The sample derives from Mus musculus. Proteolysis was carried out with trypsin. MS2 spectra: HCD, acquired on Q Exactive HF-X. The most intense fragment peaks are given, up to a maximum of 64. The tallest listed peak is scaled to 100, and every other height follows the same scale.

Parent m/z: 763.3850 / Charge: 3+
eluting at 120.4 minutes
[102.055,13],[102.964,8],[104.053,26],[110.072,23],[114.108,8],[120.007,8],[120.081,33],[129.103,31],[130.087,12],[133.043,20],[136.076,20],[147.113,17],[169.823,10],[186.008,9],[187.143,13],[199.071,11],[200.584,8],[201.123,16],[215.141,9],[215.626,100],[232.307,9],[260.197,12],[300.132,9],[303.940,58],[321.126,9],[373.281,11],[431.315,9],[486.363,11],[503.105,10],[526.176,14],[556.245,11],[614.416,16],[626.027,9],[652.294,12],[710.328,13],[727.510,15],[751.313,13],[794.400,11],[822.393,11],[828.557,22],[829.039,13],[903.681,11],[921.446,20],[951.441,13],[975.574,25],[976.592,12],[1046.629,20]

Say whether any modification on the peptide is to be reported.
Yes. The peptide carries the following: carbamidomethylation on C10 and oxidation on M13.

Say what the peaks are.
E immonium 102.055
M immonium 104.053
H immonium 110.072
y1-18 129.103
y1-17 130.087
C(cam) immonium 133.043
y1 147.113
y3^2+ 187.143
b2 215.141
y2 260.197
y3 373.281
y4 486.363
b10^2+ 556.245
y5 614.416
b6 652.294
y6 727.510
y7 828.557
b9 951.441
y8 975.574
y9 1046.629

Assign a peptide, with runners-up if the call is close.
1. TLHQGDGLEC[Carbamidomethyl]MAM[Oxidation]TIQILLK, 98%

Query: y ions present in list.
y1, y2, y3, y4, y5, y6, y7, y8 and y9.